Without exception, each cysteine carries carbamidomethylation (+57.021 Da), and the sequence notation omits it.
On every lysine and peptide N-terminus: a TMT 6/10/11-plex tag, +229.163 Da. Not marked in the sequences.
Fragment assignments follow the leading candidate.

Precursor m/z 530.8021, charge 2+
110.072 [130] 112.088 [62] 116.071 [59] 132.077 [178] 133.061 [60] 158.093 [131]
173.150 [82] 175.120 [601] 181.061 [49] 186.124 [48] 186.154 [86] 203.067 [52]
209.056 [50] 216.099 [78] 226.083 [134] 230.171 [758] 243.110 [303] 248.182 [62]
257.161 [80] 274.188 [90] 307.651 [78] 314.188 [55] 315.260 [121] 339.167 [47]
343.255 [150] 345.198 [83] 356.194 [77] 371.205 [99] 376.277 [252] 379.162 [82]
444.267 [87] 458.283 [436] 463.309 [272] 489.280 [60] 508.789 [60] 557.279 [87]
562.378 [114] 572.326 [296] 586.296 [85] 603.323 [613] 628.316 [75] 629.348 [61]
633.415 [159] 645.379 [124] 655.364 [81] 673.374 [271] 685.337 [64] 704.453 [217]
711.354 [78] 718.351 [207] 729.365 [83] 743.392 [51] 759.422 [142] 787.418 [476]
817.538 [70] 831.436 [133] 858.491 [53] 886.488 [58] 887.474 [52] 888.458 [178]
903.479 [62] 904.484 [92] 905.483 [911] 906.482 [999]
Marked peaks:
y1 +R: 175.120
y2 +V: 274.188
y4 +TN: 489.280
y5 +N: 603.323
y6 +N[Deamidated]: 718.351
b1 +L: 343.255
b2 +N[Deamidated]: 458.283
b3 +N: 572.326
b4 +T: 673.374
b5 +N: 787.418
b6 +V: 886.488
y1-NH3: 158.093
y2-NH3: 257.161
y3-NH3: 371.205
y5-NH3: 586.296
b4-H2O: 655.364
a1: 315.260
a4: 645.379
a5: 759.422
a6: 858.491
imm(R-NH3): 112.088
intact tag: 230.171
Sequences that fit:
1. LN[Deamidated]NTNVR	99%
Modified residues: deamidation on N2; Monoisotopic mass: 1059.5876 Da; Matched intensity: 46%; Backbone bonds with an ion: 6 of 6; Source protein: SPARC-related modular calcium-binding protein 1 (Smoc1, Q8BLY1); Position in protein: 223-229; Order not fixed by the main ion series: none

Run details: Sample organism: Mus musculus. Conditions of this sample: strain: C57BL/6J; material: pancreatic islets.